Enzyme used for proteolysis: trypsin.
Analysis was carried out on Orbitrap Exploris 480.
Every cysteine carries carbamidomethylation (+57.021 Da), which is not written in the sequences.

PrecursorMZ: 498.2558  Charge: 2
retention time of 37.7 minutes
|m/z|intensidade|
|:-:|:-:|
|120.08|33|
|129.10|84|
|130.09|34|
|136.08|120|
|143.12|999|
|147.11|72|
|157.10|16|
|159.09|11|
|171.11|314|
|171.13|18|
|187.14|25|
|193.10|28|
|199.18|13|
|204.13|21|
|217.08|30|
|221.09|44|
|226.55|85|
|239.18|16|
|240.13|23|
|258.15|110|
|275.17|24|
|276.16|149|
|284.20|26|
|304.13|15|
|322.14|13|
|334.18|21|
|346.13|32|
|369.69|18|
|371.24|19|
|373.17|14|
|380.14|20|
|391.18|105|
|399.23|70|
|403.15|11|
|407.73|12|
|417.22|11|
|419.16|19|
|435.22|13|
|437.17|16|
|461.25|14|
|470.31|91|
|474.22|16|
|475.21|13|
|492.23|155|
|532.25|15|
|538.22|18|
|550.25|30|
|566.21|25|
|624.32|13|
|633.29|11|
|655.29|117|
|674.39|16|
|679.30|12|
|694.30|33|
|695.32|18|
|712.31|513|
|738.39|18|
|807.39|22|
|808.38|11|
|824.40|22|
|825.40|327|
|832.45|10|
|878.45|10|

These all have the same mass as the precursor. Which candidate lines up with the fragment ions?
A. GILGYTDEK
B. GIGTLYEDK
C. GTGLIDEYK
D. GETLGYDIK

A fits best. How many b and y ions match? 9 for A, 4 for B, 1 for C and 1 for D.

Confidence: 99%
Ions assigned: 147.11 y1; 276.16 y2; 391.18 y3; 492.23 y4; 655.29 y5; 712.31 y6; 825.40 y7; 171.11 b2; 284.20 b3; 129.10 y1-18; 130.09 y1-17; 258.15 y2-18; 373.17 y3-18; 474.22 y4-18; 694.30 y6-18; 807.39 y7-18; 143.12 a2; 193.10 int(GY-28); 217.08 int(TD); 221.09 int(GY); 304.13 int(GYT-18); 322.14 int(GYT); 346.13 int(TDE); 380.14 int(YTD); 435.22 int(LGYT); 437.17 int(GYTD); 136.08 immonium Y
Likely also present: AVEAYWAGK, charge 2, m/z 497.75; its peaks: 204.13 y2; 275.17 y3; 461.25 y4; 624.32 y5; 824.40 y7